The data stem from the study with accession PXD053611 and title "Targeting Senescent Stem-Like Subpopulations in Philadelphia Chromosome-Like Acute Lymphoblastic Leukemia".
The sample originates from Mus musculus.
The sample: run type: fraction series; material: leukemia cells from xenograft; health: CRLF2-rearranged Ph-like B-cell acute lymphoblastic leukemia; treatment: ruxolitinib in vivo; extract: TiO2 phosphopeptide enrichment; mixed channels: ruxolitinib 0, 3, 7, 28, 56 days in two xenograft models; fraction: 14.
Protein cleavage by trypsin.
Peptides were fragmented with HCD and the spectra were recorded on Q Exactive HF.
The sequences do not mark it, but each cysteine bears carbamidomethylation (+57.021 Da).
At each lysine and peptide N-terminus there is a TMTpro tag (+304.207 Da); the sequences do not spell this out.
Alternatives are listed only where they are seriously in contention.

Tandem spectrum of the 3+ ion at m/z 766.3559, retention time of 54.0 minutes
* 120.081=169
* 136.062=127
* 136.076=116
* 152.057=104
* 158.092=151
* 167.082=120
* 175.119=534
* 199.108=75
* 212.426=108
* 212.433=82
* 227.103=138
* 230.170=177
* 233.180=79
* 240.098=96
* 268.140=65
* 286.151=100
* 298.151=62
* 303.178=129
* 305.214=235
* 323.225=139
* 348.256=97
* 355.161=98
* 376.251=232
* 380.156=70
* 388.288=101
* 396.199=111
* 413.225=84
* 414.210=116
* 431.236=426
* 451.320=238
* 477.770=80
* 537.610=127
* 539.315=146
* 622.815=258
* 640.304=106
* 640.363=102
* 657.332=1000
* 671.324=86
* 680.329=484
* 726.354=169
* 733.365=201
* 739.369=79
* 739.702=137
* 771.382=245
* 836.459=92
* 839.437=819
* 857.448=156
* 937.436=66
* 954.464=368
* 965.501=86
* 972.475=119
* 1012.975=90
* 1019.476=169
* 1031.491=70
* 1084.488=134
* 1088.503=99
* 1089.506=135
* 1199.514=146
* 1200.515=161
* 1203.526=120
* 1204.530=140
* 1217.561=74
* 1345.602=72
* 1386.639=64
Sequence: AYTGREFDDLS[Phospho]PEQQR as its M+1 isotope (prob. 99%)
Bond coverage: 9 of 15 | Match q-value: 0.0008 | From protein: Sarcoplasmic/endoplasmic reticulum calcium ATPase 3 (Atp2a3, Q64518) | Residues: 652-667
Interpreted peaks:
ion	m/z
y5+	657.332
y7-H3PO4+	839.437
y1+	175.119
b9++	680.329
y3+	431.236
y8-H3PO4+	954.464
b8++	622.815
b11-H3PO4++	771.382
cleaved tag	305.214
b1+	376.251
precursor-H3PO4+++	733.365
y6-H3PO4+	726.354
immonium F	120.081
y1-NH3+	158.092
b2+	539.315
internal PE	227.103
y2+	303.178
y3-NH3+	414.210
immonium Y	136.076
y5-NH3+	640.304
b3+	640.363
y2-NH3+	286.151
internal PEQ	355.161
a1+	348.256
b5-NH3+	836.459
b9-H2O++	671.324
b6-NH3+	965.501
y3-H2O+	413.225
internal PE-CO	199.108
y11-H3PO4+	1345.602